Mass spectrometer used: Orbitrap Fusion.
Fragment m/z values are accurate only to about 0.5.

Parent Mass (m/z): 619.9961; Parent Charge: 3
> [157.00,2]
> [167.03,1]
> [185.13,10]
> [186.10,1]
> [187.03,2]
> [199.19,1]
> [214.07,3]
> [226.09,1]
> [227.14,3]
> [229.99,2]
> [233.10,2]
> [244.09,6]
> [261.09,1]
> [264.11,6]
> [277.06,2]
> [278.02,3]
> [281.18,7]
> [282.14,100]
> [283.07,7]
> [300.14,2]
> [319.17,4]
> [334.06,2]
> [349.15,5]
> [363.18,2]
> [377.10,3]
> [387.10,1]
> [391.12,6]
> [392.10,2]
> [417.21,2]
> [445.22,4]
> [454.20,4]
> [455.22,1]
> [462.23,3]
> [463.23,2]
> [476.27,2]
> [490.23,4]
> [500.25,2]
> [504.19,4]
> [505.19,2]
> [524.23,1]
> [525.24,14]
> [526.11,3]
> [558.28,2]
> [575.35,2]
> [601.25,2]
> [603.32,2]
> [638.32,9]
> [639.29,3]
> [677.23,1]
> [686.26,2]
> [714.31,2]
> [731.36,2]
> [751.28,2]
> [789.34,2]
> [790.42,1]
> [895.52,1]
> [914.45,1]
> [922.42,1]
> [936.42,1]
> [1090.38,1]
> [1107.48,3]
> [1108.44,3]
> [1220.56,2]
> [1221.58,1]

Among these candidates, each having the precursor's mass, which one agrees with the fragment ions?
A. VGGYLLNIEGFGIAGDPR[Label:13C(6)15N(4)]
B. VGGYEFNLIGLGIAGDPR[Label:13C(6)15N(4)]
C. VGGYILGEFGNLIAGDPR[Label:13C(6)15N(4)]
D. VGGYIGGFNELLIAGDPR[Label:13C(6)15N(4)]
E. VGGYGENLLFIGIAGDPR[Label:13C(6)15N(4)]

C. Looking at matched b and y ions, we get 13 for A, 14 for B, 19 for C, 14 for D and 13 for E.

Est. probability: 99%
Matched peaks:
y2 282.14
y5 525.24
y1 185.13
y6 638.32
y2-H2O 264.11
a4 349.15
b5 490.23
y4 454.20
y5 isotope 526.11
b11 1107.48
b3 214.07
y6 isotope 639.29
b4 377.10
b11 isotope 1108.44
b6 603.32
b2 157.00
b15^2+ 731.36
b8 789.34
a6 575.35
b12 1220.56
b9 936.42
y4 isotope 455.22
b12 isotope 1221.58
b8 isotope 790.42